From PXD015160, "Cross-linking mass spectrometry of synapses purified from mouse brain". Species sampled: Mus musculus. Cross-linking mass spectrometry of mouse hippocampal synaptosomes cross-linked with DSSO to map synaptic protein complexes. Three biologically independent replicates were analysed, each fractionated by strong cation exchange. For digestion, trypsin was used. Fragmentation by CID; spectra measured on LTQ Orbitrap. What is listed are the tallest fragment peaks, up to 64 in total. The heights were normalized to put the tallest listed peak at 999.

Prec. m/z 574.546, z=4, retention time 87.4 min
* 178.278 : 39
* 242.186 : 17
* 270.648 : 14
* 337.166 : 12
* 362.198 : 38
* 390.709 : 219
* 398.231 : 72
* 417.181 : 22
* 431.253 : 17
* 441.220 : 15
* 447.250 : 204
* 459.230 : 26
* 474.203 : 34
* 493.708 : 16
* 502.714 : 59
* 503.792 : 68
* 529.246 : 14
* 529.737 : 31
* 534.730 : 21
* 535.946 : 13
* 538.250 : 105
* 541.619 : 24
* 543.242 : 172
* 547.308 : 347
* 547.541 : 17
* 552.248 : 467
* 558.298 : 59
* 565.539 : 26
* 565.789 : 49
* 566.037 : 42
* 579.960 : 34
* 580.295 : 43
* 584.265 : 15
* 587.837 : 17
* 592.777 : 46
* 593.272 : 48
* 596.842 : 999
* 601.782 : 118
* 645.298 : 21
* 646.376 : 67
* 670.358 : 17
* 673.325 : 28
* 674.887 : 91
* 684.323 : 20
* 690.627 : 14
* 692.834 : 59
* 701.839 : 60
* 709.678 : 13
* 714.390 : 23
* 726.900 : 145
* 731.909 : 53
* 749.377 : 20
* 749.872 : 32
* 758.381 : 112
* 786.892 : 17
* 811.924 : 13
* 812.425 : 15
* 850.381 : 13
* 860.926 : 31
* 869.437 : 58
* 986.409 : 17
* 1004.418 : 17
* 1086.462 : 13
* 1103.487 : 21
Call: RNSTVDC(+57.02)NGVVSLIGPGSHIGR (99%)
Modifications: carbamidomethylation on C7 | Molecular formula: C94H159N33O32S | Calculated mass: 2294.1550 Da | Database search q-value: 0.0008 | Source protein: Sodium channel protein type 8 subunit alpha (Scn8a, Q9WTU3) | Species: Mus musculus | Neutral mass: 2294.155 Da
Marked peaks: b5-H2O(2+) at 270.648, b6(2+) at 337.166, y7(2+) at 362.198, y8(2+) at 390.709, y12(3+) at 398.231, b7(2+) at 417.181, y13(3+) at 431.253, b4-H2O at 441.220, y9(2+) at 447.250, b4 at 459.230, b8(2+) at 474.203, b9-H2O(2+) at 493.708, b9(2+) at 502.714, y10(2+) at 503.792, y16(3+) at 541.619, b10-H2O(2+) at 543.242, y11(2+) at 547.308, b10(2+) at 552.248, b5 at 558.298, y17(3+) at 579.960, y17(3+)+i at 580.295, y12-H2O(2+) at 587.837, b11-H2O(2+) at 592.777, b11-NH3(2+) at 593.272, y12(2+) at 596.842, b11(2+) at 601.782, b12(2+) at 645.298, y13(2+) at 646.376, b6 at 673.325, y14(2+) at 674.887, b13-H2O(2+) at 692.834, b13(2+) at 701.839, y15(2+) at 731.909, b14-H2O(2+) at 749.377, b14-NH3(2+) at 749.872, b14(2+) at 758.381, b15(2+) at 786.892, y16(2+) at 811.924, y16(2+)+i at 812.425, y17-NH3(2+) at 860.926, y17(2+) at 869.437, b9-H2O at 986.409, b9 at 1004.418, b10-NH3 at 1086.462, b10 at 1103.487